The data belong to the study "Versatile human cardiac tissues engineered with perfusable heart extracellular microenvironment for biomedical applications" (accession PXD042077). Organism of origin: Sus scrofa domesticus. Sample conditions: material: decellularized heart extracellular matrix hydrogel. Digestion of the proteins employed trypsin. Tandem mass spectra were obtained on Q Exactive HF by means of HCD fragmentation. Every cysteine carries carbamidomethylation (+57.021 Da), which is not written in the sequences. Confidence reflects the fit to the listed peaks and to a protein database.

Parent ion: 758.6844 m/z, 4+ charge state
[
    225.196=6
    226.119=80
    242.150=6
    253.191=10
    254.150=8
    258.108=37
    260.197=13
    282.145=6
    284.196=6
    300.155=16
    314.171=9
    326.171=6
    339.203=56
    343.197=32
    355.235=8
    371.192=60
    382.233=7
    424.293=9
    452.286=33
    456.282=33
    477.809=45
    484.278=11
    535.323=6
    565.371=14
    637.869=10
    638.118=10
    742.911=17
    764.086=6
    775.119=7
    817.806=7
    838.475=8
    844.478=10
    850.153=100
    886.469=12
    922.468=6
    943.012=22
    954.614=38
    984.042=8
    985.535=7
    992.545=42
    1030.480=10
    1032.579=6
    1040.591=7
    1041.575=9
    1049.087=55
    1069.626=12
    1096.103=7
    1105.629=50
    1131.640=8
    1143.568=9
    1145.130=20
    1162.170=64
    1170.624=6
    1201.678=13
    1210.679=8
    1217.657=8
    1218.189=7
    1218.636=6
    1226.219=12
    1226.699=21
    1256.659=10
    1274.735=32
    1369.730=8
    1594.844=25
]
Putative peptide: IAEGIPQLLIVLTADRSGDDVRGPSVVLK
How sure: 0.99
Alternative assignments: nothing close
Elemental formula: C134H231N37O42; Monoisotopic mass: 3030.7077 Da; Precursor error: +0.3 ppm; Explained intensity: 73%; Bonds covered: 14 of 28; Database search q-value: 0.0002; Precursor neutral mass: 3030.708 Da; Order not fixed by the main ion series: I1-E3, T13-D15, R16-D19, V21-V27, L28-K29
Explained peaks: 260.197 -> y2, 954.614 -> y9, 477.809 -> y9(2+), 535.323 -> y10(2+), 742.911 -> y14(2+), 886.469 -> y17(2+), 943.012 -> y18(2+), 992.545 -> y19(2+), 1049.087 -> y20(2+), 1105.629 -> y21(2+), 1162.170 -> y22(2+), 775.119 -> y22(3+), 817.806 -> y23(3+), 1274.735 -> y24(2+), 850.153 -> y24(3+), 314.171 -> b3, 371.192 -> b4, 484.278 -> b5, 343.197 -> a4, 456.282 -> a5, 226.119 -> int(PQ), 242.150 -> int(QL), 258.108 -> int(AEG), 282.145 -> int(EGI-H2O), 300.155 -> int(EGI), 339.203 -> int(IPQ), 355.235 -> int(QLL), 452.286 -> int(IPQL), 565.371 -> int(PQLLI)